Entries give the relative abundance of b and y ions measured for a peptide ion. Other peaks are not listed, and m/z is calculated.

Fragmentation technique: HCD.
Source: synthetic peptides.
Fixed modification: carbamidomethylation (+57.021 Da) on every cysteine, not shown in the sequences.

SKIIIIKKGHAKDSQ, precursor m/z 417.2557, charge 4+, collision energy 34
147.0764 45 [y1+],
216.1343 97 [b2+],
234.1084 21 [y2+],
278.1969 2 [b5++],
329.2183 83 [b3+],
343.1668 7 [y6++],
349.1354 4 [y3+],
371.2121 5 [y10+++],
371.6776 5 [y7++],
373.5851 4 [b10+++],
408.9068 8 [y11+++],
435.7250 26 [y8++],
442.3024 100 [b4+],
446.6015 9 [y12+++],
477.2303 18 [y4+],
478.3048 4 [b13+++],
484.2962 4 [y13+++],
499.7725 66 [y9++],
507.3155 4 [b14+++],
548.2675 27 [y5+],
555.3865 31 [b5+],
556.3146 52 [y10++],
612.8566 49 [y11++],
669.3986 21 [y12++],
685.3264 11 [y6+],
725.9407 3 [y13++],
742.3478 32 [y7+],
870.4428 25 [y8+],
998.5378 11 [y9+],
1111.6218 4 [y10+]

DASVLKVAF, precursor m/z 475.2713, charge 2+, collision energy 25
166.0863 49 [y1+],
187.0713 64 [b2+],
237.1234 16 [y2+],
274.1034 32 [b3+],
336.1918 3 [y3+],
338.7232 4 [y6++],
373.1718 9 [b4+],
382.2393 9 [y7++],
417.7578 2 [y8++],
464.2867 27 [y4+],
486.2558 8 [b5+],
577.3708 100 [y5+],
614.3508 3 [b6+],
676.4392 27 [y6+],
713.4192 16 [b7+],
763.4713 57 [y7+],
784.4564 24 [b8+]

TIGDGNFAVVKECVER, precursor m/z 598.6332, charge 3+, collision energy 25
215.1390 9 [b2+],
692.3032 1 [y5+],
704.3561 6 [y12++],
761.8696 4 [y13++],
790.3803 100 [y14++],
820.3982 2 [y6+],
846.9223 2 [y15++],
919.4666 2 [y7+],
1018.5350 1 [y8+],
1089.5721 2 [y9+]